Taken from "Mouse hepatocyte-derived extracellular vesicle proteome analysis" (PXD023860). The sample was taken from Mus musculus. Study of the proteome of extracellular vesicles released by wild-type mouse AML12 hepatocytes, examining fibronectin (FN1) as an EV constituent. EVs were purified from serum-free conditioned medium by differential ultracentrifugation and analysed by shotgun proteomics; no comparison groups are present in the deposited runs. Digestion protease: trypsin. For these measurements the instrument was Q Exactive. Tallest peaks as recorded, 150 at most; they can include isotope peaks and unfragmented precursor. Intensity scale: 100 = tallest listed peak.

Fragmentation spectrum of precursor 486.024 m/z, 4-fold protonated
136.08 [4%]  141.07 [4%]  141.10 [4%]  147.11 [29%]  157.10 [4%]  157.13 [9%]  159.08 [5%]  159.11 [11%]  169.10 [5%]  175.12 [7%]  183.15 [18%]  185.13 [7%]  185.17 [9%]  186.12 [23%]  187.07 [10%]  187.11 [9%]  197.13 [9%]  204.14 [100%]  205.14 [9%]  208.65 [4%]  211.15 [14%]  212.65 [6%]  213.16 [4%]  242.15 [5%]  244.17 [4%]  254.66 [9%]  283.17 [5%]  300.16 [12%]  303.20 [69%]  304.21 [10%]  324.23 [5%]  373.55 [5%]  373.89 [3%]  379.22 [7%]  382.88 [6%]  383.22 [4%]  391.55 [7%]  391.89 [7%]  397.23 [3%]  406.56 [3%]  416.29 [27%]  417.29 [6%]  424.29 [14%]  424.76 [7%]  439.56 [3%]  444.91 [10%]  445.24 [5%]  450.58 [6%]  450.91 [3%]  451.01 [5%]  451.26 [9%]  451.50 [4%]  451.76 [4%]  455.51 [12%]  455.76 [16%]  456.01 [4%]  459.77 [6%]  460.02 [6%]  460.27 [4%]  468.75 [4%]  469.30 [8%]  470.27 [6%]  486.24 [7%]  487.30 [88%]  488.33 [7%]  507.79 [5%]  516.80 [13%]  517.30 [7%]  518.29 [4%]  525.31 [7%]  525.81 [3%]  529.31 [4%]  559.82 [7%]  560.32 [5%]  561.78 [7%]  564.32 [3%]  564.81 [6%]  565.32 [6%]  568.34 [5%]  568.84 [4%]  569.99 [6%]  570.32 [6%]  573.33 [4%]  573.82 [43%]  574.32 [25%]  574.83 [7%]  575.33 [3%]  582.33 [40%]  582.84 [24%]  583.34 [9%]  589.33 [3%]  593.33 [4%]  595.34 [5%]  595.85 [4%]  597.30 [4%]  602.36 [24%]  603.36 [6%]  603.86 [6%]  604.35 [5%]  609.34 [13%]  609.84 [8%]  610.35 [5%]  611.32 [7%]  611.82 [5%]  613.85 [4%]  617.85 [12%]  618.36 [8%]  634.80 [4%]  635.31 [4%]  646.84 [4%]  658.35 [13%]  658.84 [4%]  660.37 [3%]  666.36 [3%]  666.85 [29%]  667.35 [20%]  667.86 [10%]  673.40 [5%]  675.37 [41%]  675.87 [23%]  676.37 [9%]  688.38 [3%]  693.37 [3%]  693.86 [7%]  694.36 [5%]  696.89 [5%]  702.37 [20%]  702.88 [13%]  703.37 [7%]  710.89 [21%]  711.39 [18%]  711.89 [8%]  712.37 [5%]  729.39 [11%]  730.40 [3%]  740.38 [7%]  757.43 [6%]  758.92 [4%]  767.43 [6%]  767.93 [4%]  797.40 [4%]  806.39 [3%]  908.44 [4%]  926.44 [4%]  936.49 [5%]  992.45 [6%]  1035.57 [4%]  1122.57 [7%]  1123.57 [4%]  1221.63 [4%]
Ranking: {"[Carbamidomethyl]-KVLMEGVRPSNADALVGK": 0.50, "K[Carbamidomethyl]VLMEGVRPSNADALVGK": 0.10, "KVLME[Carbamidomethyl]GVRPSNADALVGK": 0.05}
Fragment matches for the leading candidate:
147.11	y1
186.12	b1
187.11	y2-NH3
204.14	y2
205.14	y2 iso1
208.65	y4^2
244.17	y5^2
300.16	internal DAL
303.20	y3
304.21	y3 iso1
416.29	y4
417.29	y4 iso1
564.32	y11^2
602.36	y6
603.36	y6 iso1
613.85	y12^2
673.40	y7